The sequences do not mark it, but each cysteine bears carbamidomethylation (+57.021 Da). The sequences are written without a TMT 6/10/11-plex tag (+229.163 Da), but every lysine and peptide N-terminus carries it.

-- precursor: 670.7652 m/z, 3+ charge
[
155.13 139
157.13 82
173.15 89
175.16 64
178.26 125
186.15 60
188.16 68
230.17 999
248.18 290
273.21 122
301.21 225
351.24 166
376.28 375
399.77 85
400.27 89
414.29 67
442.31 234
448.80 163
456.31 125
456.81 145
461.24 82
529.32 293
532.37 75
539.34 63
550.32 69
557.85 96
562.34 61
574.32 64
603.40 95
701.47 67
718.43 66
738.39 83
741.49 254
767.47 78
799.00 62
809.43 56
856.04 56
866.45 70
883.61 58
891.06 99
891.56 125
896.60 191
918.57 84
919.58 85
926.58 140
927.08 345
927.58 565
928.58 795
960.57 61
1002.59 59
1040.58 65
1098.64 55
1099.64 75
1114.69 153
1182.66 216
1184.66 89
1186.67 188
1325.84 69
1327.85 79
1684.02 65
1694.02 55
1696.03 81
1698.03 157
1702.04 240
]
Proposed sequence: AIDLKDKYK
Confidence in the match: secure
Other possibilities: none close
Theoretical neutral mass: 2009.2696 Da
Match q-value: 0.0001
Ions assigned: 230.17 -> whole tag | 376.28 -> y1 | 529.32 -> b3 | 741.49 -> y6^2 | 301.21 -> b1 | 896.60 -> y3 | 448.80 -> y3^2 | 1114.69 -> b6 | 273.21 -> a1 | 557.85 -> b6^2 | 414.29 -> b2 | 539.34 -> y2 | 799.00 -> y7^2

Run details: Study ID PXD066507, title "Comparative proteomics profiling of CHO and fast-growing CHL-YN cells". This one is from Cricetulus griseus. Digestion was done with trypsin. Note that the data were acquired on Orbitrap Fusion Lumos with HCD fragmentation.